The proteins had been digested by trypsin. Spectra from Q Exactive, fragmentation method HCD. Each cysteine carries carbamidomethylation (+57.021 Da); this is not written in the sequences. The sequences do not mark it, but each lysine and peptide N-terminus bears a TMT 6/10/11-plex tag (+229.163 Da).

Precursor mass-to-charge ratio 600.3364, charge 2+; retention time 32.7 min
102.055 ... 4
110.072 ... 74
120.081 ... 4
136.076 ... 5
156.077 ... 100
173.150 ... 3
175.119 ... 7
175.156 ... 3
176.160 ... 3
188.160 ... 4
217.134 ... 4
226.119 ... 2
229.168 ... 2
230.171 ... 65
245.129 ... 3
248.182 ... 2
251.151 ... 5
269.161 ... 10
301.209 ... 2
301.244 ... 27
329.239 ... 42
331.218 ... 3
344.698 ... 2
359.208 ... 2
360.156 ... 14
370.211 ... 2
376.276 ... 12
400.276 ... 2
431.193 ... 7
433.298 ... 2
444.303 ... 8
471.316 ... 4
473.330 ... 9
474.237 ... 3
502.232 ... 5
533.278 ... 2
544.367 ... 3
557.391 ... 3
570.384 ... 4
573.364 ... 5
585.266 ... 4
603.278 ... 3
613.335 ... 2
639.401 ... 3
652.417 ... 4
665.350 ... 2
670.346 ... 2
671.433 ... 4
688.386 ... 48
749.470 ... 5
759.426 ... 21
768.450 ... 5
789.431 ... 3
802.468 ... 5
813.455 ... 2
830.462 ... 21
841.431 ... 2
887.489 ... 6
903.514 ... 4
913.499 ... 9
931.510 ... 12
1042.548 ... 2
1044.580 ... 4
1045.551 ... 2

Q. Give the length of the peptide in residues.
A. 9 amino acid residues.

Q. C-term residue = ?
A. Histidine, i.e. H.

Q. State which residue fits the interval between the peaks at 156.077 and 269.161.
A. A difference of 113.084 is observed; it matches leucine or isoleucine (L/I), residue mass 113.084.

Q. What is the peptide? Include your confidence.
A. VPFDAATLH
Posterior probability: 0.99

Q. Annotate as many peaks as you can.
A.
- y1, 156.077
- y2, 269.161
- y3, 370.211
- b1, 329.239
- b3, 573.364
- b4, 688.386
- b5, 759.426
- b6, 830.462
- b7, 931.510
- y2-H2O, 251.151
- b7-H2O, 913.499
- a1, 301.244
- a6, 802.468
- a7, 903.514
- internal-PF-CO, 217.134
- internal-PF, 245.129
- internal-PFD, 360.156
- internal-PFDA, 431.193
- internal-PFDAA, 502.232
- internal-PFDAAT, 603.278
- imm H, 110.072
- imm F, 120.081
- intact tag, 230.171

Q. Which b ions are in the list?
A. b1, b3, b4, b5, b6 and b7.

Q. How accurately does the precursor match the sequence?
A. m/z calculated: 600.3347. Resulting error: +2.8 ppm.

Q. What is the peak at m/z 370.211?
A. m/z 370.211 is labelled y3, which refers to the last 3 residues (TLH), charge 1+.